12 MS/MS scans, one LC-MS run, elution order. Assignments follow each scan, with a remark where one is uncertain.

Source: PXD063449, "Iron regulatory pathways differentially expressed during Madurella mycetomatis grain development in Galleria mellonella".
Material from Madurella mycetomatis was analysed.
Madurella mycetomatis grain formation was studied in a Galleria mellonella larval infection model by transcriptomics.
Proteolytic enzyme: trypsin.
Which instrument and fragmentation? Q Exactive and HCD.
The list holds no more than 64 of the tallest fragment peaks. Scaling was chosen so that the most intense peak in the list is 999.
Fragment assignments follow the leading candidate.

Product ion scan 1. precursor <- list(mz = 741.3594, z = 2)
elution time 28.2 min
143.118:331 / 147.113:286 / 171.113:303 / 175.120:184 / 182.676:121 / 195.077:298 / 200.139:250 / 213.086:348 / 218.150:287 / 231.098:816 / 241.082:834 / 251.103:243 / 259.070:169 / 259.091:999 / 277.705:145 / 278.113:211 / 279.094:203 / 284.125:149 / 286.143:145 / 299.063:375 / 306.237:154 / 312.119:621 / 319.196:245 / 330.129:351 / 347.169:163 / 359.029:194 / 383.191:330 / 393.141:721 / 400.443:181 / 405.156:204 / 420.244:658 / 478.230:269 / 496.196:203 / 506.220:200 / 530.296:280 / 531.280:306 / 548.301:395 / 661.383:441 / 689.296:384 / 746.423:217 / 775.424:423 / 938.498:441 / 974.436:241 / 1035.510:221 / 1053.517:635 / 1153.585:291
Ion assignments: 147.113 y1; 218.150 y2; 319.196 y3; 420.244 y4; 548.301 y5; 661.383 y6; 775.424 y7; 938.498 y8; 1053.517 y9; 259.091 b2; 330.129 b3; 200.139 y2-H2O; 530.296 y5-H2O; 531.280 y5-NH3; 1035.510 y9-H2O; 241.082 b2-H2O; 312.119 b3-H2O; 231.098 a2; 143.118 int AV-CO; 171.113 int AV; 251.103 int DY-CO; 278.113 int YN; 279.094 int DY; 393.141 int DYN; 506.220 int DYNI
Plausible peptides: {"EEAVDYNIQTTAK": 0.99}
Calculated monoisotopic mass: 1480.7046 Da
Bond coverage: 11 of 12
Source protein: Fructose-bisphosphate aldolase (MMYC01_201349, G0Z837)

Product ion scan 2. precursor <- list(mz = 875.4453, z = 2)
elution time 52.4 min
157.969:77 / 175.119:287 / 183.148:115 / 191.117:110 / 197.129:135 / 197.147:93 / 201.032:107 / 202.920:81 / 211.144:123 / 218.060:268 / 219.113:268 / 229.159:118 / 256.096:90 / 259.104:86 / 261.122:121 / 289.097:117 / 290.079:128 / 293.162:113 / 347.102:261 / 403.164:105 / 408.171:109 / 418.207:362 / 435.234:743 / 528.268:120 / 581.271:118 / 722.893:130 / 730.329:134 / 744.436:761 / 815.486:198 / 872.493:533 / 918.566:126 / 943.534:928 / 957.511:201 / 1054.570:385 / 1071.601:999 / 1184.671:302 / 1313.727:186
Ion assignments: 175.119 y1; 435.234 y3; 744.436 y6; 815.486 y7; 872.493 y8; 943.534 y9; 1071.601 y10; 1184.671 y11; 1313.727 y12; 219.113 b2; 418.207 y3-NH3; 1054.570 y10-NH3; 191.117 a2; 183.148 int PI-CO; 197.129 int VP; 211.144 int PI; 218.060 int GC(cam); 261.122 int PY; 289.097 int AGC(cam); 290.079 int C(cam)E; 347.102 int GC(cam)E; 403.164 int C(cam)EI
Plausible peptides: {"FAGC(cam)EIQAGAPIVPYR at M+1": 0.99}
Calculated monoisotopic mass: 1747.8716 Da
Bond coverage: 10 of 15

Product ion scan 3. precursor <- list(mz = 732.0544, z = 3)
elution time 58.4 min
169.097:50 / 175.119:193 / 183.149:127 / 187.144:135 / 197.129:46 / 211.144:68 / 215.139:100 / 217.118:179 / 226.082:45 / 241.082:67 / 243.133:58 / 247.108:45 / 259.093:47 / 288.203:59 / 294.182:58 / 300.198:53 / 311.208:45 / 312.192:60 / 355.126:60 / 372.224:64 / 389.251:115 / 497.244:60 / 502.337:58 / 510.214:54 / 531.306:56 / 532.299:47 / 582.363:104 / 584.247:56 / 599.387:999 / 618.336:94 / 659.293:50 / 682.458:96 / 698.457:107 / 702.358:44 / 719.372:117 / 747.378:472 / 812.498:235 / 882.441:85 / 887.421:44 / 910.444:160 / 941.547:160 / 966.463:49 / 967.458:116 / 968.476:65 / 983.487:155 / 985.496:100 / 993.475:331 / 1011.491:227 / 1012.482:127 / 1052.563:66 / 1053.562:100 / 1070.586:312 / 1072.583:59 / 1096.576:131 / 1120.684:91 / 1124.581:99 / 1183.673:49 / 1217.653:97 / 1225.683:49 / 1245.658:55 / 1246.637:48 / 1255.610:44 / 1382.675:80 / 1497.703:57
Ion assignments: 175.119 y1; 288.203 y2; 389.251 y3; 502.337 y4; 599.387 y5; 300.198 y5 2+; 698.457 y6; 812.498 y7; 941.547 y8; 1070.586 y9; 1183.673 y10; 531.306 b4; 618.336 b5; 747.378 b6; 910.444 b7; 1011.491 b8; 1124.581 b9; 1382.675 b11; 372.224 y3-NH3; 582.363 y5-NH3; 1052.563 y9-H2O; 1053.562 y9-NH3; 993.475 b8-H2O; 497.244 b8-H2O 2+; 1096.576 a9; 183.149 int PI-CO; 187.144 int TI-CO; 197.129 int VP; 211.144 int PI; 215.139 int TI; 241.082 int EE-H2O; 243.133 int IE; 259.093 int EE; 294.182 int PIT-H2O; 312.192 int PIT
Plausible peptides: {"RFLNSEYTIEENVPITLR": 0.99}
Calculated monoisotopic mass: 2193.1430 Da
Bond coverage: 14 of 17
Source protein: Uncharacterized protein (MMYC01_204277, A0A175W3X6)

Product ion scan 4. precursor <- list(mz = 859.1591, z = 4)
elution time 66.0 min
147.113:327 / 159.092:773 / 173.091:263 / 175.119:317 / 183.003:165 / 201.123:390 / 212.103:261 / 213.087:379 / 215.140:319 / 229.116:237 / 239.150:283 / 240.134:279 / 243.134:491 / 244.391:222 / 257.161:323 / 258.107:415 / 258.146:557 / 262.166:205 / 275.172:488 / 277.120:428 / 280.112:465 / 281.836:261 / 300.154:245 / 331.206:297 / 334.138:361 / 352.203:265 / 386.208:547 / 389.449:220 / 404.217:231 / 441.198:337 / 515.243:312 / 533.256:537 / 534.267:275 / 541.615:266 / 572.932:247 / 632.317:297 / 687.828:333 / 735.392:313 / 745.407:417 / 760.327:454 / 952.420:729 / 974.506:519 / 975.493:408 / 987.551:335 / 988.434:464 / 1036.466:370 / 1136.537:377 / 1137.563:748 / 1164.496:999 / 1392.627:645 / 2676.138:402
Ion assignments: 147.113 y1; 275.172 y2; 404.217 y3; 533.256 y4; 632.317 y5; 745.407 y6; 258.107 b3; 952.420 b8; 1164.496 b10; 1392.627 b12; 257.161 y2-H2O; 258.146 y2-NH3; 386.208 y3-H2O; 515.243 y4-H2O; 441.198 int DPDL; 159.092 imm(W)
Plausible peptides: {"GAEFFERDPDLDQAWIEQHQQFLVEEQK at M+1": 0.90}
Calculated monoisotopic mass: 3431.6058 Da
Bond coverage: 10 of 27
Source protein: DNA topoisomerase I (MMYC01_200550, A0A175WIZ4)

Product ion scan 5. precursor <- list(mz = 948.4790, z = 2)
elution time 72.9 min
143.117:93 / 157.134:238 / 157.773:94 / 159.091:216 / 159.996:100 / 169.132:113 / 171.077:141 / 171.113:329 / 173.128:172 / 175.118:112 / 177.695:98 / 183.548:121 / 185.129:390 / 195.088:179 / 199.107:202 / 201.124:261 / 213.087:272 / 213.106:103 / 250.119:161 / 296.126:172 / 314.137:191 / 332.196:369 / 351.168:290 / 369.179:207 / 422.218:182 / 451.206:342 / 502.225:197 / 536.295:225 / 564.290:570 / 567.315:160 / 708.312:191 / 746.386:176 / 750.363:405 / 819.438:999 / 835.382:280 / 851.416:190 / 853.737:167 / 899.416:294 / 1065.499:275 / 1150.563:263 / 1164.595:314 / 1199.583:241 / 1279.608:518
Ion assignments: 195.088 b2; 451.206 b5; 564.290 b6; 750.363 b7; 851.416 b8; 1164.595 b11; 1279.608 b12; 536.295 a6; 296.126 int DPT-H2O; 314.137 int DPT; 159.091 imm(W)
Plausible peptides: {"GHQGAIWTVDVDPTSTVL": 0.90}
Calculated monoisotopic mass: 1894.9425 Da
Bond coverage: 7 of 17
Source protein: Eukaryotic translation initiation factor 3 subunit I (TIF34, A0A175VYL3)

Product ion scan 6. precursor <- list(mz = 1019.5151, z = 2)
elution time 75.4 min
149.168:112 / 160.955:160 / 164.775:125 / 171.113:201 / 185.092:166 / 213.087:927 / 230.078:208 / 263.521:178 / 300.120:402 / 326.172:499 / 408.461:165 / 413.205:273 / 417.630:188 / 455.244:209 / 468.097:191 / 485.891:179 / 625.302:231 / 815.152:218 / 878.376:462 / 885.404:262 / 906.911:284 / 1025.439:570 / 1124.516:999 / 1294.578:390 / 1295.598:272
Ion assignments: 230.078 b2; 878.376 b9; 1025.439 b10; 1124.516 b11; 1294.578 b13-H2O; 300.120 int SPD; 326.172 int PDL; 413.205 int SPDL
Plausible peptides: {"NDGNPATHAFVTSPDLVVAL": 0.60}

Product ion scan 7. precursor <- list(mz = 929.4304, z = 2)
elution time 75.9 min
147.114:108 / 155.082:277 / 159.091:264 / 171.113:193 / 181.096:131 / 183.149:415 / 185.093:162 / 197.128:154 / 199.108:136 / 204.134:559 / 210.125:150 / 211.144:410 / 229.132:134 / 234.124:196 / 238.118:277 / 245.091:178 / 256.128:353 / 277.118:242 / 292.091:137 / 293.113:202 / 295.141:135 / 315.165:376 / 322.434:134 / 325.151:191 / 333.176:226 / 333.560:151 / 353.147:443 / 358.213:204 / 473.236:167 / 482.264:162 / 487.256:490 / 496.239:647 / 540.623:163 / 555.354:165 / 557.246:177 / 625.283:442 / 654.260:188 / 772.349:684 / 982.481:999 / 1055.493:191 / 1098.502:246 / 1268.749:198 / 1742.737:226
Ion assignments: 147.114 y1; 204.134 y2; 333.176 y3; 496.239 y4; 625.283 y5; 772.349 y6; 982.481 y8; 155.082 b2; 256.128 b3; 315.165 y3-H2O; 238.118 b3-H2O; 353.147 b4-NH3; 171.113 int PT-CO; 181.096 int PT-H2O; 183.149 int PI-CO; 199.108 int PT; 211.144 int PI; 277.118 int FE; 293.113 int EY; 358.213 int PIF; 473.236 int DPIF; 487.256 int PIFE; 159.091 imm(W)
Plausible peptides: {"GPTNFGWDPIFEYEGK at M+1": 0.98}
Calculated monoisotopic mass: 1855.8417 Da
Bond coverage: 9 of 15
Source protein: Inosine triphosphate pyrophosphatase (MMYC01_200716, A0A175WDB2)

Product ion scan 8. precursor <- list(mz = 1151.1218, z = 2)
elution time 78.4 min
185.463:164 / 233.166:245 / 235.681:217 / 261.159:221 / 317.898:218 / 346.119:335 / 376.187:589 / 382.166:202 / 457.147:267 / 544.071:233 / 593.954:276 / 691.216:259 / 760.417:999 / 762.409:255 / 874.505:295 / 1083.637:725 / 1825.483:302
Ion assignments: 760.417 y8; 1083.637 y11; 261.159 b2; 376.187 b3; 762.409 y15-H2O 2+; 233.166 a2; 346.119 int C(cam)NA
Plausible peptides: {"FIDIAAQC(cam)NAIPILPSTGLASK at M+1": 0.60}

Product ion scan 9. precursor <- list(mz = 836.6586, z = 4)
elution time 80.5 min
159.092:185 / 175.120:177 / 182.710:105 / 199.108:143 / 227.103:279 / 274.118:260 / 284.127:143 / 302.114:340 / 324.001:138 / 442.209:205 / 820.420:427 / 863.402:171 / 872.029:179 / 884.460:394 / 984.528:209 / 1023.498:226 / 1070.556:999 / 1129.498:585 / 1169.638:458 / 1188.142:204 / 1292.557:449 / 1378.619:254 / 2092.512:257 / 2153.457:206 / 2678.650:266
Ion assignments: 175.120 y1; 884.460 y8; 1070.556 y10; 1169.638 y11; 1129.498 b11; 1292.557 b12; 199.108 int PE-CO; 227.103 int PE; 159.092 imm(W)
Plausible peptides: {"KIGVEEGDDGEYLLADPEGWVSVSDVLAHSR at M+1": 0.60}

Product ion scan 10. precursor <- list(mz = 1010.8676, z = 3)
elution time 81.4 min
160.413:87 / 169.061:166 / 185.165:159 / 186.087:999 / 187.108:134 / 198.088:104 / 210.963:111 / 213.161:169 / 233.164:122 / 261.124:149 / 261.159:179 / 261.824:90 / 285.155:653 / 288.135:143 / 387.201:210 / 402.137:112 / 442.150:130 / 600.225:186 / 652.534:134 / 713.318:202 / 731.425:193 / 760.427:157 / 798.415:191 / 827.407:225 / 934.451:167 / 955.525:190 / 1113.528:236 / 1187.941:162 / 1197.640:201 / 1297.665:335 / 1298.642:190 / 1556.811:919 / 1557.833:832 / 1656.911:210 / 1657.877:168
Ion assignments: 731.425 y7; 955.525 y9; 1197.640 y11; 1556.811 y14; 186.087 b2; 285.155 b3; 169.061 b2-NH3
Plausible peptides: {"GQVLFVSADENTIVPYVLESHGTELALK at M+1": 0.60}

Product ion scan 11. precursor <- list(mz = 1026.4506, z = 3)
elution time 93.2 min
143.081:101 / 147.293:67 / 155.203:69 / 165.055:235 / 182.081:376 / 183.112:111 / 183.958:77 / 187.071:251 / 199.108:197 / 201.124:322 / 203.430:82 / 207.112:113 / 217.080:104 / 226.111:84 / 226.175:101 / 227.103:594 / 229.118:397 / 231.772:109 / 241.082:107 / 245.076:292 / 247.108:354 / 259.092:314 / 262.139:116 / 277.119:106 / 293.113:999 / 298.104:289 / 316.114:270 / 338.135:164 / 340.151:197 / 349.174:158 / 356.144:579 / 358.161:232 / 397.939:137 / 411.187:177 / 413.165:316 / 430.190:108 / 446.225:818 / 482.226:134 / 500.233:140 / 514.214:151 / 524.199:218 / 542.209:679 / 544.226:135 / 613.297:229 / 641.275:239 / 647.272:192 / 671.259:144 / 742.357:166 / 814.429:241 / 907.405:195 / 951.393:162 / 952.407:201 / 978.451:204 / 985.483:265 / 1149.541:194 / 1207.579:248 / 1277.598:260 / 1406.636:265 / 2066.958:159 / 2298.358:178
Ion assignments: 182.081 y1; 951.393 y8; 245.076 b2; 358.161 b3; 500.233 b5; 742.357 b7; 985.483 b9; 1277.598 b11; 1406.636 b12; 293.113 y2-H2O; 340.151 b3-H2O; 411.187 b4-H2O; 482.226 b5-H2O; 217.080 a2; 298.104 int EEG-H2O; 316.114 int EEG; 338.135 int EPE-H2O; 356.144 int EPE; 413.165 int PEEG; 542.209 int PEEGE; 641.275 int PEEGEV
Plausible peptides: {"EDLAALEKDYEEVAADSFEPEEGEVEY at M+1": 0.90}
Calculated monoisotopic mass: 3075.3244 Da
Bond coverage: 9 of 26
Source protein: Tubulin alpha chain (MMYC01_205022, A0A175W120)

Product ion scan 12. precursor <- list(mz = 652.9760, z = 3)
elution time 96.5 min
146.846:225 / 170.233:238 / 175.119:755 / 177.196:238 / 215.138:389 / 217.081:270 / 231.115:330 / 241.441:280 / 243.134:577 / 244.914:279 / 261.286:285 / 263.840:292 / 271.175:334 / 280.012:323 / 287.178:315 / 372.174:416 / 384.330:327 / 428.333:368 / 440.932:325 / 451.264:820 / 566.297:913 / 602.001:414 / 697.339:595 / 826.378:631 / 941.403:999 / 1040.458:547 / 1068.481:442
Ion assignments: 175.119 y1; 451.264 y3; 566.297 y4; 697.339 y5; 826.378 y6; 941.403 y7; 1040.458 y8; 243.134 b2; 372.174 b3; 271.175 y2-NH3; 215.138 a2; 231.115 int MV
Plausible peptides: {"IEEMVAEIVDEMDYLR at M+2": 0.99}
Calculated monoisotopic mass: 1953.9064 Da
Bond coverage: 9 of 15
Source protein: Endoplasmic reticulum vesicle protein 25 (MMYC01_202977, A0A175WDE3)